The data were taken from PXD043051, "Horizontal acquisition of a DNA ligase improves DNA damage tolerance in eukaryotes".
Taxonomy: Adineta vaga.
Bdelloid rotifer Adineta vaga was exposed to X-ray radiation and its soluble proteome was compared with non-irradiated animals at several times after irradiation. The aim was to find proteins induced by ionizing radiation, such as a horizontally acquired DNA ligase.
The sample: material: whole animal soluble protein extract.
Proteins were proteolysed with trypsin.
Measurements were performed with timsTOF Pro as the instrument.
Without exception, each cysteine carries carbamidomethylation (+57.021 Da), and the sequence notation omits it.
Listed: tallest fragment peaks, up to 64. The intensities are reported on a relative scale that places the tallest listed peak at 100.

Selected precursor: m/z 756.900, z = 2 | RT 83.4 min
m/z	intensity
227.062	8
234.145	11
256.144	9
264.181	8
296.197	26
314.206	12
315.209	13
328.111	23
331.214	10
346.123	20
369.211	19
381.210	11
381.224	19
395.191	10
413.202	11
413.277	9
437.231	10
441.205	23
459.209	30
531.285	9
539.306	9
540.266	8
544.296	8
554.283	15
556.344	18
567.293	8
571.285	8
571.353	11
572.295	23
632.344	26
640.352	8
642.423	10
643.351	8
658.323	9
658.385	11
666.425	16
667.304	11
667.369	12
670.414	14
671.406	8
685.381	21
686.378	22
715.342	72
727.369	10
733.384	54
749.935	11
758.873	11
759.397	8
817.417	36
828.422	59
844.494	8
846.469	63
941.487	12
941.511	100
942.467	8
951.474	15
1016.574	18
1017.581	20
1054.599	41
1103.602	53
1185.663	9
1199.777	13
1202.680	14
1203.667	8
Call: EDTLILIGNYFSK
Probability: 0.50
Other possibilities: EDTLLLIGNYFSK 0.50
Annotation (first sequence): {"227.062": "b2-H2O", "234.145": "y2", "328.111": "b3-H2O", "346.123": "b3", "381.210": "y3", "441.205": "b4-H2O", "459.209": "b4", "544.296": "a5", "554.283": "b5-H2O", "572.295": "b5", "658.323": "y5", "667.369": "b6-H2O", "685.381": "b6", "715.342": "y6", "828.422": "y7", "941.511": "y8", "1054.599": "y9"}